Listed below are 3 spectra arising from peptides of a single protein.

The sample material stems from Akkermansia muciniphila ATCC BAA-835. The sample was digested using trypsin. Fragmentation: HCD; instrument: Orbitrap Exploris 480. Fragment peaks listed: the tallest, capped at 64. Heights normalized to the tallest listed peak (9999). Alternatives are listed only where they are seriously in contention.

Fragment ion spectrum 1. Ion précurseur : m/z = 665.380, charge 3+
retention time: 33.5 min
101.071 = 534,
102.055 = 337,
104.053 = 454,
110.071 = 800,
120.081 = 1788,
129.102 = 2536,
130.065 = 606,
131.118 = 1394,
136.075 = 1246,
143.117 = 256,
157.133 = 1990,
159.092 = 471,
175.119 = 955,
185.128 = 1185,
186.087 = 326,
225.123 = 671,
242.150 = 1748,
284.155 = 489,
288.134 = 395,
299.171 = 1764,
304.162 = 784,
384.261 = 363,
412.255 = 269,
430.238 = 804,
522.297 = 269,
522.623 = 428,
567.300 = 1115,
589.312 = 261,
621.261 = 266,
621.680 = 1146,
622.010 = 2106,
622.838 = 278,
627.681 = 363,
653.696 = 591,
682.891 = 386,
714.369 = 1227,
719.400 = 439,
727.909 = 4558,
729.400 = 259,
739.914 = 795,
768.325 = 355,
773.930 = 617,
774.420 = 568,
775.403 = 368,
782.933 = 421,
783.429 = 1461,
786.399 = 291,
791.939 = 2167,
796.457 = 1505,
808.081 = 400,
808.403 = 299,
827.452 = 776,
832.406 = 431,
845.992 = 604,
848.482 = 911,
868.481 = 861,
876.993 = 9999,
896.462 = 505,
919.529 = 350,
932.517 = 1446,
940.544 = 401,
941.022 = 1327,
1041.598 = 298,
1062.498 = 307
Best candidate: IQGIQPLWKEVLREER, confident
Peak identities:
175.119  y1
304.162  y2
622.838  y9(2+)
727.909  y11(2+)
791.939  y12(2+)
848.482  y13(2+)
876.993  y14(2+)
941.022  y15(2+)
627.681  y15(3+)
242.150  b2
299.171  b3
412.255  b4
845.992  b14(2+)
719.400  y11-NH3(2+)
782.933  y12-H2O(2+)
783.429  y12-NH3(2+)
868.481  y14-NH3(2+)
932.517  y15-NH3(2+)
225.123  b2-NH3
384.261  a4
186.087  QG internal
101.071  imm. Q
102.055  imm. E
159.092  imm. W
Apparently also in the isolation window: ALASMGVKFPEGSFIKYNSGNSTLLFHGTPR/5 at m/z 666.15, with b2 185.128, y4 430.238, y5 567.300, y6 714.369, y7 827.452

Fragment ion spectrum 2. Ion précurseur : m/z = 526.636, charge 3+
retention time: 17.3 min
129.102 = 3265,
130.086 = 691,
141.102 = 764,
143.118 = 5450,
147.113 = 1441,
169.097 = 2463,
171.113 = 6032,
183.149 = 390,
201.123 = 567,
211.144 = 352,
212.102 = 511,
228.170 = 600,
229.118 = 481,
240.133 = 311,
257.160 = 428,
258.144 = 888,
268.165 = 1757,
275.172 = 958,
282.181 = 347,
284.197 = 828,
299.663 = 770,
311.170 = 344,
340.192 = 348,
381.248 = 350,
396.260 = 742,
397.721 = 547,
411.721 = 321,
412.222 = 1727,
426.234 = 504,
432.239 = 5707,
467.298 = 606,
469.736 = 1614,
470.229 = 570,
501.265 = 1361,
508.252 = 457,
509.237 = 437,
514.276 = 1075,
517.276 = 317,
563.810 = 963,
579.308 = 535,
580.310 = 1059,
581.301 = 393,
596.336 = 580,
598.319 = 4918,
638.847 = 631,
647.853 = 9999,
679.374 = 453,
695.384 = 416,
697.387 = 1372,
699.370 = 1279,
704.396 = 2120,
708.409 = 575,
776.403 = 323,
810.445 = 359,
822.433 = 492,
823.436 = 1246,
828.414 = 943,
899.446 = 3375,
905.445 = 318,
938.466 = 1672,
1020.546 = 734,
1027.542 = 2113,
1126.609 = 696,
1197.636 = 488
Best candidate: AVLPAVKAETPPEQK, confident
Peak identities:
147.113  y1
275.172  y2
501.265  y4
598.319  y5
299.663  y5(2+)
699.370  y6
828.414  y7
899.446  y8
1027.542  y9
514.276  y9(2+)
1126.609  y10
563.810  y10(2+)
1197.636  y11
647.853  y12(2+)
432.239  y12(3+)
704.396  y13(2+)
171.113  b2
284.197  b3
381.248  b4
129.102  y1-H2O
130.086  y1-NH3
257.160  y2-H2O
258.144  y2-NH3
580.310  y5-H2O
638.847  y12-H2O(2+)
695.384  y13-H2O(2+)
143.118  a2
141.102  PA-CO internal
169.097  PA internal
183.149  LP-CO internal
211.144  LP internal
228.170  VK internal
268.165  PAV internal
282.181  LPA internal
396.260  PAVK internal
467.298  PAVKA internal
596.336  PAVKAE internal

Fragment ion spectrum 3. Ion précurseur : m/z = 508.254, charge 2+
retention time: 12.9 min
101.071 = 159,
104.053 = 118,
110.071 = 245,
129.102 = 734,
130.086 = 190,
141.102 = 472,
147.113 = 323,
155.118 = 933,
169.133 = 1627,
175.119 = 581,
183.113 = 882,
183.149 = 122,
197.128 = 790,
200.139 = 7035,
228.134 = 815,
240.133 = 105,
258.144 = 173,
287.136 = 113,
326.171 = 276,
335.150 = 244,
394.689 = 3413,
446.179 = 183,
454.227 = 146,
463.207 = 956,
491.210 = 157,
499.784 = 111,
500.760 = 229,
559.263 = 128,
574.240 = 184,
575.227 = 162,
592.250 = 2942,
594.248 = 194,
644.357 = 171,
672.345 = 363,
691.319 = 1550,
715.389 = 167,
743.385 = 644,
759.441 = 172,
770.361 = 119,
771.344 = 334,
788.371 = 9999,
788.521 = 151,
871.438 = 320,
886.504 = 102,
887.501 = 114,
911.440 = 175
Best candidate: NIPVEQGCR, confident
Peak identities:
175.119  y1
335.150  y3
463.207  y4
592.250  y5
691.319  y6
788.371  y7
394.689  y7(2+)
228.134  b2
446.179  y4-NH3
574.240  y5-H2O
575.227  y5-NH3
770.361  y7-H2O
771.344  y7-NH3
200.139  a2
169.133  PV-CO internal
197.128  PV internal
326.171  PVE internal
454.227  PVEQ internal
101.071  imm. Q

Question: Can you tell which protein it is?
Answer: PDZ domain-containing protein (Amuc_2107, B2UPN8).

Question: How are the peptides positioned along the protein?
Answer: AVLPAVKAETPPEQK (209-223), IQGIQPLWKEVLREER (486-501), NIPVEQGCR (1014-1022).

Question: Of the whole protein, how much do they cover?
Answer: Out of 1458 residues, 40; that is 3%.